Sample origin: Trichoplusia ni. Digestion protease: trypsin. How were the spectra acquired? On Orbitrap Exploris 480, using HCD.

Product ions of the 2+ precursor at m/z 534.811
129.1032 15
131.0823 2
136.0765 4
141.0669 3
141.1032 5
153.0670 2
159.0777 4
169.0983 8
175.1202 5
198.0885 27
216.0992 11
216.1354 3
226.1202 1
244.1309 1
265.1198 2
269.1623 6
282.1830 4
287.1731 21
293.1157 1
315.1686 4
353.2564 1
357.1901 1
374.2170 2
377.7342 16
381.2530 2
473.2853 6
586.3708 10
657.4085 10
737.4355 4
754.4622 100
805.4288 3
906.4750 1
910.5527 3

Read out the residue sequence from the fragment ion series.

The precursor m/z of 534.811 at charge 2+ translates to a neutral mass of 1067.607 Da.

y series (read from the C-terminus; start 19.018, water plus a proton):
y1 175.1202: +156.1024 = R
y3 374.2170: +199.0968 = tentatively A + Q, order unknown
y4 473.2853: +99.0683 = V
y5 586.3708: +113.0855 = L/I
y6 657.4085: +71.0377 = A
y7 754.4622: +97.0537 = P
y? 910.5527: +156.0905 = tentatively R, or G + V, order unknown
Step from the last y ion to MH+: 158.06 = tentatively A + S, or G + T, order unknown

In the b series, reading runs from the N-terminus and begins at a proton (1.007):
b2 159.0777: +158.0704 = tentatively A + S, or G + T, order unknown
b3 216.0992: +57.0215 = G
b4 315.1686: +99.0694 = V

From these steps alone: <158.0704>GVPALV<199.0968>R. Read L as L or I.

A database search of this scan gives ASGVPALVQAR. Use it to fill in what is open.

158.0704 Da is AS, whose residues add up to 158.069.
199.0968 Da is QA, whose residues add up to 199.096.
Its calculated mass is 1067.609 Da, and the precursor gives 1067.607.

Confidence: 0.99
Interpreted peaks: a2 131.0823, b2-18 141.0669, internal PA-28 141.1032, b2 159.0777, internal PA 169.0983, y1 175.1202, b3-18 198.0885, b3 216.0992, internal SGV-18 226.1202, internal SGV 244.1309, internal PAL 282.1830, a4 287.1731, b4 315.1686, y3-17 357.1901, y3 374.2170, y7^2+ 377.7342, internal VPAL 381.2530, y4 473.2853, y5 586.3708, y6 657.4085, y7-17 737.4355, y7 754.4622, y9 910.5527